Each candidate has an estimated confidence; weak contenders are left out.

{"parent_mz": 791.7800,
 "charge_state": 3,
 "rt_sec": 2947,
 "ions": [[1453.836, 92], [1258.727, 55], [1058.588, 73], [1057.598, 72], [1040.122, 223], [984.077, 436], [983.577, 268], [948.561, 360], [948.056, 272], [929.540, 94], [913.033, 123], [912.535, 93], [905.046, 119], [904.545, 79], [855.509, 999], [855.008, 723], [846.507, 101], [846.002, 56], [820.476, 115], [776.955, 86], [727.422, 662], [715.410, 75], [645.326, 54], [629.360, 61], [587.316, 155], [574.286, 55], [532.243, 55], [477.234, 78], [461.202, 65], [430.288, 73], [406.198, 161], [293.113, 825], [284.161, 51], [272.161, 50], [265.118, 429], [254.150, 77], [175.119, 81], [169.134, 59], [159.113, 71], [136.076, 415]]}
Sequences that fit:
#1 [+42.0106]-SKYEIASVPVSLQTLKPVTDR [90%]
Modified residues: acetylation on the N-terminus
Elemental formula: C106H177N27O34
Monoisotopic mass: 2372.2951 Da
Explained intensity: 34%
Bonds covered: 11 of 20
Source protein: WD repeat-containing protein WRAP73 (WRAP73, Q9P2S5)
Species: Homo sapiens
Observed mass: 2372.318 Da
Order not fixed by the main ion series: S1-K2, Y3-E4, I5-A6, P9-V10, S11-L12, T14-L15, P17-D20
Interpreted peaks:
175.119 y1
587.316 y5
715.410 y6
929.540 y8
1057.598 y9
629.360 y11^2
1453.836 y13
727.422 y13^2
776.955 y14^2
820.476 y15^2
912.535 y17^2
1058.588 y19^2
532.243 b4-H2O
645.326 b5-H2O
254.150 internal IAS-H2O
272.161 internal IAS
284.161 internal SVP
406.198 internal YEI
477.234 internal YEIA
136.076 Y immonium
913.033 y17^2 M+1

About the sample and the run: Source organism: Homo sapiens. Fragmentation technique: HCD.